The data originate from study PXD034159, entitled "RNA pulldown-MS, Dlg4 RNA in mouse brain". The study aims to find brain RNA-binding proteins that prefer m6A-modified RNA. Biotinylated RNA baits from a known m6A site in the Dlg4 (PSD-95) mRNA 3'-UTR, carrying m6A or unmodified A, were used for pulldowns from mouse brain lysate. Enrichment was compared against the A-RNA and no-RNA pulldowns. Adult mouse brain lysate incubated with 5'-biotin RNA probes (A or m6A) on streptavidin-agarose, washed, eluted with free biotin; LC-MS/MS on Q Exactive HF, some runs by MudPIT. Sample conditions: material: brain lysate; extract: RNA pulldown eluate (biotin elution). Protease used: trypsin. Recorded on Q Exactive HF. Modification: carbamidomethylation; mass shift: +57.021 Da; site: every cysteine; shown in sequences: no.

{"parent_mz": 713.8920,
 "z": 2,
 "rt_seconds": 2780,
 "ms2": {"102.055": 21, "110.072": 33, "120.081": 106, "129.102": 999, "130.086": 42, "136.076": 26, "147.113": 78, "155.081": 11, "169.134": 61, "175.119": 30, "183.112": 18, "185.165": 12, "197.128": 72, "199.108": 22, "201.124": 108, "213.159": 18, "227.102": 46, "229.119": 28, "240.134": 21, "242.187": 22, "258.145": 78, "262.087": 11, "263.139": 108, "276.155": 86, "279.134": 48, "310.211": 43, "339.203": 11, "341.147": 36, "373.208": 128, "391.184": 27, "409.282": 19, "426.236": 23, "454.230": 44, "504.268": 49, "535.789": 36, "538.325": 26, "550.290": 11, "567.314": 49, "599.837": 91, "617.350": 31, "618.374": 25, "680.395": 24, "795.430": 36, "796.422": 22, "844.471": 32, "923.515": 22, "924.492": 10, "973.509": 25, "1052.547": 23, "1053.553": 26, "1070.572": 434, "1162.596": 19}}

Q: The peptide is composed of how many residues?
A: 12 residues in total.

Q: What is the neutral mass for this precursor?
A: With 1.00728 as the proton mass, (m/z − 1.00728) × 2 = 1425.769 Da.

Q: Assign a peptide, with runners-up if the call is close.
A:
  DLKPENLLLDEK (99%)

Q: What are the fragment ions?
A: Imm-E = 102.055; y1-H2O = 129.102; y1-NH3 = 130.086; y1 = 147.113; a2 = 201.124; b2 = 229.119; y2-H2O = 258.145; y2 = 276.155; b3-H2O = 339.203; int(PEN) = 341.147; y3 = 391.184; int(PENL) = 454.230; y4 = 504.268; y9++ = 535.789; b10-H2O++ = 567.314; y10++ = 599.837; y5 = 617.350; int(PENLLL) = 680.395; y7 = 844.471; b8 = 923.515; y8 = 973.509; y9-H2O = 1052.547; y9-NH3 = 1053.553; y9 = 1070.572

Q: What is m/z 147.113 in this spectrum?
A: The m/z 147.113 peak is y1, meaning the last residue (K), charge 1+.